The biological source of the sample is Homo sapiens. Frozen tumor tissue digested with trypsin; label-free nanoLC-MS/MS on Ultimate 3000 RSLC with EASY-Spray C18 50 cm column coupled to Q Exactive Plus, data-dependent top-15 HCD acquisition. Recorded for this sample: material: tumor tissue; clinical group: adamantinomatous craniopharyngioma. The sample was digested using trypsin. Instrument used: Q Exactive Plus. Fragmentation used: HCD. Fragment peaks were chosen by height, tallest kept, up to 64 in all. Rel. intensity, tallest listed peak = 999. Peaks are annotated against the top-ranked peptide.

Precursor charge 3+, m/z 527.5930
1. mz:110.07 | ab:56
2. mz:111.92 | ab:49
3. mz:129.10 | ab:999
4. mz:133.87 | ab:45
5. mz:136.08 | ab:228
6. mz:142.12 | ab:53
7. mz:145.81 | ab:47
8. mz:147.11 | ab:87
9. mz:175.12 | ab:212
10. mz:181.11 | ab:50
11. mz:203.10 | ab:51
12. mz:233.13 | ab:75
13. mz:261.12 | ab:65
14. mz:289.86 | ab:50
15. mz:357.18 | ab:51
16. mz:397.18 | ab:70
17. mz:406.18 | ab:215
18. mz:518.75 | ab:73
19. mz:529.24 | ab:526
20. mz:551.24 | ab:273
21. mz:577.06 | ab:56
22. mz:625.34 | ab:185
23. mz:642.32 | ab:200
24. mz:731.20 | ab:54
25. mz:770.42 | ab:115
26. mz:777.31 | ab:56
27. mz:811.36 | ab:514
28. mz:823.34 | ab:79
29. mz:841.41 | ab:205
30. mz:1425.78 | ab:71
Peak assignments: 175.12: y1, 551.24: y5, 811.36: y7, 406.18: y7(2+), 357.18: b3, 529.24: b5, 642.32: b6, 770.42: b7, 233.13: internal-PY-CO, 261.12: internal-PY, 136.08: imm. Y
Plausible peptides:
  RAEGDIKPYSSSDR (0.90)
PTMs: none
Calculated monoisotopic mass: 1579.7590 Da
Share of listed intensity explained: 51%
Cleavages seen: 6 of 13
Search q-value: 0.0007
Protein: Alpha-tubulin N-acetyltransferase 1 (ATAT1, Q5SQI0)
Measured neutral mass: 1579.757 Da